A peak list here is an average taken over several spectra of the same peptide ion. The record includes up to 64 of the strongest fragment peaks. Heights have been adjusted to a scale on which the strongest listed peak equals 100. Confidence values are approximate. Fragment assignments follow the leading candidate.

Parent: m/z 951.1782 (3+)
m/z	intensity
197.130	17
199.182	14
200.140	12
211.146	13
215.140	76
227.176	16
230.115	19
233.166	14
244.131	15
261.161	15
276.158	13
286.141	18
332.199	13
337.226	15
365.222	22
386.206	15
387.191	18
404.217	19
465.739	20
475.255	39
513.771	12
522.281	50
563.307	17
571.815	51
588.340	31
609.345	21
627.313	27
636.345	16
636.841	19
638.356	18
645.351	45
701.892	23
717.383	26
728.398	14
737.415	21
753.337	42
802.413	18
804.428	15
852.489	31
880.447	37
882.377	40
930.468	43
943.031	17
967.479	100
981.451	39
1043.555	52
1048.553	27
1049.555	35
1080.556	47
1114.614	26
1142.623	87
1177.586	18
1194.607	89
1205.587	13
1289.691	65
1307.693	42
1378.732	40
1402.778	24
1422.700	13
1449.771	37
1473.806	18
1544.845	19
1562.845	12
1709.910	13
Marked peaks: internal FI-CO = 233.166, internal FI = 261.161, y2 = 276.158, internal FIA = 332.199, y3-H2O = 386.206, y3-NH3 = 387.191, y3 = 404.217, b8++ = 465.739, y4 = 475.255, b9-NH3++ = 513.771, b9++ = 522.281, b10-NH3++ = 563.307, b10++ = 571.815, y5 = 588.340, b11-H2O++ = 636.345, b11-NH3++ = 636.841, b11++ = 645.351, b12++ = 701.892, y6 = 717.383, b13++ = 737.415, b7 = 802.413, y7 = 880.447, b8 = 930.468, b17++ = 943.031, y8 = 967.479, b9 = 1043.555, y9 = 1080.556, a10 = 1114.614, b10 = 1142.623, y10-NH3 = 1177.586, y10 = 1194.607, b11 = 1289.691, y11 = 1307.693, y12 = 1378.732, b12 = 1402.778, y13 = 1449.771, b13 = 1473.806, b14 = 1544.845, y14 = 1562.845, y15 = 1709.910
Top candidate: TRVTNTEQLVFIAALNISYELAQEK [very strong]
Molecular formula: C127H207N33O41
Theoretical neutral mass: 2850.5127 Da
Matched intensity: 69%
Protein's organism: Escherichia coli

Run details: The sample derives from Escherichia coli. Fragmentation: HCD.